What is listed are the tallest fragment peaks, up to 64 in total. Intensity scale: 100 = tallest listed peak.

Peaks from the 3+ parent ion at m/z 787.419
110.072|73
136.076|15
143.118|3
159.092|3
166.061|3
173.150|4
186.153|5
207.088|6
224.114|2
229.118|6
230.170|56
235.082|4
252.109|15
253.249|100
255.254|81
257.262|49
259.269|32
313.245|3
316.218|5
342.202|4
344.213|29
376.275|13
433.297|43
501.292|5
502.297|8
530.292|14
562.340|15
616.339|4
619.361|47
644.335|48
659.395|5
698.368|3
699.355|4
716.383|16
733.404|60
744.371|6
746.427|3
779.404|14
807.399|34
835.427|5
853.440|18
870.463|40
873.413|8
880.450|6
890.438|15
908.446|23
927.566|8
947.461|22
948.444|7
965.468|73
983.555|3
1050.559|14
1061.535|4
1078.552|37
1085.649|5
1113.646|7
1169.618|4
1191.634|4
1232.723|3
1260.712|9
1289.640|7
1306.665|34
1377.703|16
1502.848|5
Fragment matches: 376.275 [y1+ +K[TMT6plex]], 433.297 [y2+ +G], 562.340 [y3+ +E], 619.361 [y4+ +G], 733.404 [y5+ +N], 870.463 [y6+ +H], 983.555 [y7+ +I], 1169.618 [y9+ +DA], 344.213 [b1+ +[TMT6plex]-N], 530.292 [b2+ +W], 644.335 [b3+ +N], 807.399 [b4+ +Y], 908.446 [b5+ +T], 965.468 [b6+ +G], 1078.552 [b7+ +L], 1191.634 [b8+ +I], 1306.665 [b9+ +D], 1377.703 [b10+ +A], 716.383 [y5-NH3+], 853.440 [y6-NH3+], 890.438 [b5-H2O+], 947.461 [b6-H2O+], 948.444 [b6-NH3+], 1061.535 [b7-NH3+], 1289.640 [b9-NH3+], 316.218 [a1+], 502.297 [a2+], 616.339 [a3+], 779.404 [a4+], 880.450 [a5+], 1050.559 [a7+], 224.114 [HN-CO internal], 229.118 [ID internal], 252.109 [HN internal], 342.202 [LID internal], 110.072 [imm. H], 136.076 [imm. Y], 159.092 [imm. W], 230.170 [tag ion]
Ranked matches:
#1 [TMT6plex]-NWNYTGLIDAIHNGEGK[TMT6plex]: firm, 99%
Intensity explained: 70%
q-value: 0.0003
Precursor neutral mass: 2359.235 Da
Order taken from the database: none
Likely co-fragmented peptide: [TMT6plex]-NK[TMT6plex]PEWFLEISPEGK[TMT6plex] (3+, m/z 787.79): 659.395 [y4+], 746.427 [y5+], 927.566 [b4+], 1113.646 [b5+], 1260.712 [b6+], 1502.848 [b8+]

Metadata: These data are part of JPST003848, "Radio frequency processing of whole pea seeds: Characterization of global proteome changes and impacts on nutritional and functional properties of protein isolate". The biological source of the sample is Lathyrus oleraceus subsp. oleraceus. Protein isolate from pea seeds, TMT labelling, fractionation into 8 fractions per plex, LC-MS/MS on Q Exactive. Digestion protease: trypsin. Data were collected on Q Exactive.